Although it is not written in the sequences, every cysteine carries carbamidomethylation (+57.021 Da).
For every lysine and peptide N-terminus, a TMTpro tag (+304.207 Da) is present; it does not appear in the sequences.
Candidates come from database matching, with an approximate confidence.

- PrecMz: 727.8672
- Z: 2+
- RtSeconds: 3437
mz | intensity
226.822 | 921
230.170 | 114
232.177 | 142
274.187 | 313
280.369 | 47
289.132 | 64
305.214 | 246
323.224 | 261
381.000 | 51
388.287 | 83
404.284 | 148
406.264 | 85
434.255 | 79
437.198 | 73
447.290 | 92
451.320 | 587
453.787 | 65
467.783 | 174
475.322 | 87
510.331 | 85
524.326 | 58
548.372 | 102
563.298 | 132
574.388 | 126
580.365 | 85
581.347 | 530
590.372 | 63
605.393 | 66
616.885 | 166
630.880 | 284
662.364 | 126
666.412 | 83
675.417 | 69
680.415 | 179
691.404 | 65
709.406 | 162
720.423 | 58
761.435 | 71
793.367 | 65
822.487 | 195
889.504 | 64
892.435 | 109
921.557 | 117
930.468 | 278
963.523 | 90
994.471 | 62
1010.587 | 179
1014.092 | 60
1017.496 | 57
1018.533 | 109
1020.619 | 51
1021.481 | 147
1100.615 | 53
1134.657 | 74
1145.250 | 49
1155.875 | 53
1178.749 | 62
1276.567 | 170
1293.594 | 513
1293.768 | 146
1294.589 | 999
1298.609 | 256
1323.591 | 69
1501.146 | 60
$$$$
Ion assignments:
y3	437.198
y7	793.367
y8	892.435
y9	1021.481
b1	434.255
b2	563.298
b3	662.364
b4	761.435
b7	1018.533
y2-NH3	289.132
a1	406.264
cleaved tag	305.214
Sequence: EEVVGAEMMR
Certainty: highly likely
Next best: none close
Molecular formula: C54[13C]7H104N14[15N]2O20S2
Monoisotopic mass: 1453.7230 Da
Explained intensity: 13%
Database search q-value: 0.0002
Residues whose order the peaks leave open: G5-E7, M8-R10

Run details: enzyme=trypsin. Instrument: Orbitrap Fusion Lumos.